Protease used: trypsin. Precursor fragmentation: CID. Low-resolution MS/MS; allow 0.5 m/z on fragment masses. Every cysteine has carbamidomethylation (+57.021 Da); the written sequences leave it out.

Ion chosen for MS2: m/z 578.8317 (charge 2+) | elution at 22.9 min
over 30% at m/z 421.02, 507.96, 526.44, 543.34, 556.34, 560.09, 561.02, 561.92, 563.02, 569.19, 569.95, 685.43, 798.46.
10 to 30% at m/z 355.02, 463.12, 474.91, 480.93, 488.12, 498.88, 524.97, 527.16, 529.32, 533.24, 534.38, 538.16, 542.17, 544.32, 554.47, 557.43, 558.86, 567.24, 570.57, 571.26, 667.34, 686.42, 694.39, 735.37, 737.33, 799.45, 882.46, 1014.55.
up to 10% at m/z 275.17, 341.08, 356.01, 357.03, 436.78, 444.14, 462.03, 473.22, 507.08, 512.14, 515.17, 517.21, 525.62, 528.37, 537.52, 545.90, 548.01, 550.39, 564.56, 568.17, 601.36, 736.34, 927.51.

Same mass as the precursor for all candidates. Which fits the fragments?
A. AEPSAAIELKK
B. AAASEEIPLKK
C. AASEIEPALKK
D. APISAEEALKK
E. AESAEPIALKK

C, i.e. AASEIEPALKK. The b and y ion matches total 5 for A, 6 for B, 10 for C, 4 for D and 5 for E.

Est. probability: 0.99
Annotation: 275.17 = y2, 556.34 = y5, 685.43 = y6, 798.46 = y7, 927.51 = y8, 1014.55 = y9, 507.96 = y9²⁺, 543.34 = y10²⁺, 601.36 = b6, 882.46 = b9, 667.34 = y6-H2O, 341.08 = b4-H2O, 444.14 = a5, 569.95 = prec-H2O²⁺, 557.43 = y5 13C, 686.42 = y6 13C, 799.45 = y7 13C